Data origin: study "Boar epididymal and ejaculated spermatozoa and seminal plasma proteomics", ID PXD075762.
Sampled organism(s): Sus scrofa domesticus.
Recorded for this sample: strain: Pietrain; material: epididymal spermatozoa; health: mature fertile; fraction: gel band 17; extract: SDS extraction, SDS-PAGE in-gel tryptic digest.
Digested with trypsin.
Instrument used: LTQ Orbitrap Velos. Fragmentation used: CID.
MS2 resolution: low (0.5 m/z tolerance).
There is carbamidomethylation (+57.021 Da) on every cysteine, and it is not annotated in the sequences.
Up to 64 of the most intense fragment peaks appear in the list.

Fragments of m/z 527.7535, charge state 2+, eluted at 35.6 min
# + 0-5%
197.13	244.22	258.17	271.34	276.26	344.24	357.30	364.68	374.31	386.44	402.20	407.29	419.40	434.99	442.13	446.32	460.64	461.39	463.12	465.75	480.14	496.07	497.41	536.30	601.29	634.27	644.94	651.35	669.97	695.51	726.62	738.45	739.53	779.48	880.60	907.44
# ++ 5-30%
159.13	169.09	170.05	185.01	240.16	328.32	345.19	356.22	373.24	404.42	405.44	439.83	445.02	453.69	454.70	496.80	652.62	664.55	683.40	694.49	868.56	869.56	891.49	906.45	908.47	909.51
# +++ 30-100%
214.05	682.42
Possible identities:
- WWYDKEK (prob. 99%)
Molecular formula: C52H67N11O13
Calculated mass: 1053.4920 Da
Mass error: +0.4 ppm
Bond coverage: 6 of 6
Observed mass: 1053.492 Da
Explained peaks: y5+ = 682.42; y5+ 13C = 683.40; y6+ = 868.56; b2+ = 373.24; y3+ = 404.42; a2+ = 345.19; b2-NH3+ = 356.22; b6++ = 454.70; b6+ = 908.47; y6+ 13C = 869.56; b6+ 13C = 909.51; b6-NH3+ = 891.49; y3+ 13C = 405.44; b2+ 13C = 374.31; y2-H2O+ = 258.17; b4+ = 651.35; y2+ = 276.26; b5+ = 779.48; b2-NH3+ 13C = 357.30; b3+ = 536.30